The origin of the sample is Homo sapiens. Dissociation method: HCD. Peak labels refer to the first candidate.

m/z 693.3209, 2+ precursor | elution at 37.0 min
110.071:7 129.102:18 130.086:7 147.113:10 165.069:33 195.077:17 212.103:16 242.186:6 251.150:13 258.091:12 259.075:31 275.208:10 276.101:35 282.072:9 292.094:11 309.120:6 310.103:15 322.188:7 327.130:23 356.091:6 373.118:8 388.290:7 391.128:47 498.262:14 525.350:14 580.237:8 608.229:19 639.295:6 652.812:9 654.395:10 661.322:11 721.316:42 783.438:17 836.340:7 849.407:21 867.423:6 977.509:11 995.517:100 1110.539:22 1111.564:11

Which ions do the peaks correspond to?
y8 995.517, b3 391.128, internal-PDEEHL 721.316, b2 276.101, b2-NH3 259.075, b3-CH4SO 327.130, y9 1110.539, internal-PDEEH 608.229, y1-H2O 129.102, y6 783.438, b2-CH4SO 212.103, y8++ 498.262, y4 525.350, internal-HL 251.150, b2-H2O 258.091, y8-H2O 977.509, prec-CH4SO++ 661.322, y2 275.208, y5 654.395, y1 147.113, b3-H2O 373.118, y3 388.290, immonium H 110.071, y1-NH3 130.086, internal-LK 242.186

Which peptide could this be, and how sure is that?
M[Oxidation]QDPDEEHLKK
Assignment confidence: 0.99

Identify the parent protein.
PDZ and LIM domain protein 7 (PDLIM7, Q9NR12), residues 179 to 189.

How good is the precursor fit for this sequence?
The calculated m/z equals 693.3219; accordingly, the error equals -1.5 ppm.

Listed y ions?
y1, y2, y3, y4, y5, y6, y8 and y9.

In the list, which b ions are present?
b2 and b3.